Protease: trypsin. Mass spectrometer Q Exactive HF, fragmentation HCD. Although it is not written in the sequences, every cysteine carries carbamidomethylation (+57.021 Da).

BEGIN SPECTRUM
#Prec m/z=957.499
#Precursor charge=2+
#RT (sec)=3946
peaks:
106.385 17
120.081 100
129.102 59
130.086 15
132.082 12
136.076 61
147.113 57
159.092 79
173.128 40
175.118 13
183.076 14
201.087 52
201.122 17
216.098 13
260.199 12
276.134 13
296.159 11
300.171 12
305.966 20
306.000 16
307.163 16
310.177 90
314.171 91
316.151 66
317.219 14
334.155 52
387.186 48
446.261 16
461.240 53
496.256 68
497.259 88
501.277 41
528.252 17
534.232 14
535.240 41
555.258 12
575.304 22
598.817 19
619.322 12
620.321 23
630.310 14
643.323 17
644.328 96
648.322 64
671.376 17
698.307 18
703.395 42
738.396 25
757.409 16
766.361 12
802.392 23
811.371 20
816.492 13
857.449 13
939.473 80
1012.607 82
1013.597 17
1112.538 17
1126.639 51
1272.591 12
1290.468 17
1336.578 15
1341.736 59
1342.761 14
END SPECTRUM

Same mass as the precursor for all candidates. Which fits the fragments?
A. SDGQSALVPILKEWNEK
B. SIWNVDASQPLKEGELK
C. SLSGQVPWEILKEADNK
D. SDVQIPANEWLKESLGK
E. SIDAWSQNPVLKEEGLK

SIDAWSQNPVLKEEGLK (E).

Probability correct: 0.99
Matched peaks: y_1-H2O 129.102; y_1-NH3 130.086; y_1 147.113; imm W 159.092; a_2 173.128; b_2 201.122; y_2 260.199; b_3 316.151; y_3 317.219; b_4 387.186; y_4 446.261; b_5-H2O 555.258; y_5 575.304; y_12 2+ 671.376; y_6 703.395; y_7 816.492; y_15 2+ 857.449; y_9 1012.607; y_10 1126.639; y_12 1341.736